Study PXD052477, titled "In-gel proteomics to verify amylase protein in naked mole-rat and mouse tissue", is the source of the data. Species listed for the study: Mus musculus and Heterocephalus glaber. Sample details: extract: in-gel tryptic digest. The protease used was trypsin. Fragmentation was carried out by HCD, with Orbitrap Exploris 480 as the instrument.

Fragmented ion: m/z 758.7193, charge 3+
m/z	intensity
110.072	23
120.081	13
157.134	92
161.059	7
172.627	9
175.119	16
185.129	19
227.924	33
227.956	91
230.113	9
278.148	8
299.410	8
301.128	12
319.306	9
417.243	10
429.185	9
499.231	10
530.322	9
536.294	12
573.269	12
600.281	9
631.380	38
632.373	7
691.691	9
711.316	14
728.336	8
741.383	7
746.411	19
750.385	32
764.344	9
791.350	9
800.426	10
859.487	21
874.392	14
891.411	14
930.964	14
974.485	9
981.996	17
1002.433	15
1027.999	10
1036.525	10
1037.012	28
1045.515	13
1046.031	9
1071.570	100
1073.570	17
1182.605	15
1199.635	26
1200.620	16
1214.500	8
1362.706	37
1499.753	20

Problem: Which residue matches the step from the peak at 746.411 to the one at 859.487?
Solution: Spacing 113.076 -> leucine or isoleucine (L/I), residue mass 113.084.

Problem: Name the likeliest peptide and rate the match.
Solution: AIQTDFVHYQPDLDTILER (prob. 99%)

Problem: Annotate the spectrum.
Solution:
175.119: y1
417.243: y3
530.322: y4
631.380: y5
746.411: y6
859.487: y7
1071.570: y9
536.294: y9²⁺
1199.635: y10
1362.706: y11
1499.753: y12
750.385: y12²⁺
930.964: y15²⁺
1045.515: y17²⁺
185.129: b2
1182.605: y10-NH3
741.383: y12-H2O²⁺
1036.525: y17-H2O²⁺
1037.012: y17-NH3²⁺
157.134: a2
230.113: int. QT
301.128: int. HY
499.231: int. DFVH
110.072: immonium H
120.081: immonium F